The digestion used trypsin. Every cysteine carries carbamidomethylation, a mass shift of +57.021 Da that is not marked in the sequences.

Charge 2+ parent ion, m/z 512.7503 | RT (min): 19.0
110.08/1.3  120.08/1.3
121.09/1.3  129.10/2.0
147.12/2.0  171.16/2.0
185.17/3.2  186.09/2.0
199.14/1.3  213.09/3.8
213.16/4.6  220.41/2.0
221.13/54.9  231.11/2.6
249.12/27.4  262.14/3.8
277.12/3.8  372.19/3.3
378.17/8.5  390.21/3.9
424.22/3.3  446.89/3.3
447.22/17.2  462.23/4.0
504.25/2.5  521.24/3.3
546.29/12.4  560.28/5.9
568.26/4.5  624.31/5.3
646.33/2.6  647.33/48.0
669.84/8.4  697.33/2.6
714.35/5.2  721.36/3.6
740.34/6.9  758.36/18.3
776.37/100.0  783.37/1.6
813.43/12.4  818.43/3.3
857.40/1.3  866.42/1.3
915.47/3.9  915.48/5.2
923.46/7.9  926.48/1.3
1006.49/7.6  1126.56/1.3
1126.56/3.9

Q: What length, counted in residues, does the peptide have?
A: Residue count: 9.

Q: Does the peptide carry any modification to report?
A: No, none to report.

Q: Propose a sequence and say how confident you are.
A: {"TFETVGQDK": "99%"}

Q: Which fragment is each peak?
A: {"186.09": "internal GQ", "221.13": "a2", "231.11": "b2-18", "249.12": "b2", "262.14": "y2", "277.12": "internal FE", "372.19": "y3-18", "378.17": "b3", "390.21": "y3", "447.22": "y4", "462.23": "y8^2+", "504.25": "precursor-17^2+", "546.29": "y5", "560.28": "b5-18", "647.33": "y6", "758.36": "y7-18", "776.37": "y7", "923.46": "y8"}

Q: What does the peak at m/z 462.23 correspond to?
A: m/z 462.23 represents y8^2+, namely the last 8 residues (FETVGQDK), charge 2+.